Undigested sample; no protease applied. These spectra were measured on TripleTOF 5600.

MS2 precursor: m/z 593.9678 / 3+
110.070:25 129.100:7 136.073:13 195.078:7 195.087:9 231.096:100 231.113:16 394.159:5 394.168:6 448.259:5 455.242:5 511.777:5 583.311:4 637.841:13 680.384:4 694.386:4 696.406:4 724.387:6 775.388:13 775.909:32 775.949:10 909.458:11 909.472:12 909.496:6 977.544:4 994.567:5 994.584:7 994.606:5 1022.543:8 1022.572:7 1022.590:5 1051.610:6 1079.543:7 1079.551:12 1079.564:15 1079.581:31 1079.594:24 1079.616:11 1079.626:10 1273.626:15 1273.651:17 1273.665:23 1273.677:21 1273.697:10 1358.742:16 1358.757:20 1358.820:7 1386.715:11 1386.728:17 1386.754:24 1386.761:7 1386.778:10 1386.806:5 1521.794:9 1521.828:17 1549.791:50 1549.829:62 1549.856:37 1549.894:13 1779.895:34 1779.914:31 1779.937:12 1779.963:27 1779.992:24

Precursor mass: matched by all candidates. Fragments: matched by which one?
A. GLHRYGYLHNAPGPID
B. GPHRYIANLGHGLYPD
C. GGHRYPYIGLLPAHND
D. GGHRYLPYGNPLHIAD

B fits best. b and y ions matched to peaks: 0 for A, 12 for B, 0 for C and 1 for D.

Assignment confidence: 99%
Labelled peaks: 231.10 -> y2, 1549.79 -> b14, 1779.90 -> p, 1079.58 -> b10, 110.07 -> imm(H), 1386.73 -> b13, 1273.65 -> b12, 1358.74 -> a13, 775.39 -> b14^2, 136.07 -> imm(Y), 909.47 -> b8, 1521.79 -> a14, 1022.54 -> b9, 724.39 -> b6, 511.78 -> b9^2, 394.16 -> y3, 994.57 -> a9, 455.24 -> b8^2